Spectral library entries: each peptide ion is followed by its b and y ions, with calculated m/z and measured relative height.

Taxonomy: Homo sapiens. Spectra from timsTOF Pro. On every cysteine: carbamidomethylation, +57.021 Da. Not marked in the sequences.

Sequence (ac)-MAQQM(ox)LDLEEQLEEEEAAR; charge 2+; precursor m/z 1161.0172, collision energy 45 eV
{446.236, 73%} [y4]
{575.278, 93%} [y5]
{704.321, 98%} [y6]
{833.364, 84%} [y7]
{946.448, 48%} [y8]
{1074.506, 80%} [y9]
{1203.549, 92%} [y10]
{1560.702, 100%} [y13]

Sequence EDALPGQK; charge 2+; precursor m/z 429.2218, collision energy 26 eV
{245.077, 41%} [b2]
{275.171, 28%} [y2]
{316.114, 25%} [b3]
{332.193, 28%} [y3]
{429.246, 100%} [y4]
{542.330, 11%} [y5]
{613.367, 23%} [y6]
{728.394, 7%} [y7]

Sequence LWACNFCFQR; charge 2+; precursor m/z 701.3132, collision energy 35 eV
{300.171, 100%} [b2]
{303.178, 51%} [y2]
{371.208, 4%} [b3]
{450.246, 65%} [y3]
{610.277, 34%} [y4]
{757.345, 28%} [y5]
{871.388, 74%} [y6]
{1031.419, 40%} [y7]
{1102.456, 98%} [y8]
{1288.535, 20%} [y9]

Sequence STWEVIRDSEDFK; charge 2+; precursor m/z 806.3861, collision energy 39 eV
{294.181, 61%} [y2]
{740.310, 39%} [y6]
{872.462, 100%} [b7]
{896.411, 50%} [y7]
{987.489, 37%} [b8]
{1074.521, 33%} [b9]
{1108.563, 19%} [y9]
{1318.591, 43%} [b11]

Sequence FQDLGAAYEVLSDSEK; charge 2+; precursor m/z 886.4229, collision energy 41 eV
{276.134, 68%} [b2]
{276.155, 51%} [y2]
{363.187, 39%} [y3]
{391.161, 84%} [b3]
{478.214, 50%} [y4]
{504.245, 40%} [b4]
{561.267, 29%} [b5]
{565.246, 45%} [y5]
{632.304, 50%} [b6]
{678.330, 100%} [y6]
{703.341, 75%} [b7]
{777.399, 41%} [y7]
{866.404, 20%} [b8]
{906.441, 63%} [y8]
{995.447, 42%} [b9]
{1069.505, 53%} [y9]
{1094.515, 22%} [b10]
{1140.542, 44%} [y10]
{1207.599, 23%} [b11]
{1211.579, 21%} [y11]
{1268.600, 60%} [y12]
{1381.685, 40%} [y13]
{1496.690, 5%} [b14]
{1496.712, 44%} [y14]

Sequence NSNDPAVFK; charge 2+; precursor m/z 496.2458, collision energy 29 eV
{294.181, 29%} [y2]
{464.287, 32%} [y4]
{561.340, 100%} [y5]
{676.366, 21%} [y6]
{698.310, 17%} [b7]
{790.409, 22%} [y7]
{877.441, 18%} [y8]

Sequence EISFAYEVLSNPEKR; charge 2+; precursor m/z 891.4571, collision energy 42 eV
{529.309, 58%} [y4]
{548.271, 26%} [b5]
{643.352, 44%} [y5]
{730.384, 100%} [y6]
{843.468, 30%} [y7]
{942.537, 14%} [y8]
{1139.562, 20%} [b10]
{1234.643, 43%} [y10]
{1452.748, 17%} [y12]

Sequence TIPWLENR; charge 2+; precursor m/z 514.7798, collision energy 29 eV
{289.162, 16%} [y2]
{418.204, 12%} [y3]
{531.289, 81%} [y4]
{717.368, 69%} [y5]
{814.421, 100%} [y6]

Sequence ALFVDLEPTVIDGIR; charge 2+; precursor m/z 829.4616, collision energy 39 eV
{332.197, 34%} [b3]
{345.224, 71%} [y3]
{431.265, 59%} [b4]
{546.292, 53%} [b5]
{573.336, 54%} [y5]
{659.376, 44%} [b6]
{788.419, 43%} [b7]
{870.504, 100%} [y8]
{885.472, 56%} [b8]
{999.547, 69%} [y9]
{1112.631, 36%} [y10]
{1227.658, 73%} [y11]
{1326.726, 30%} [y12]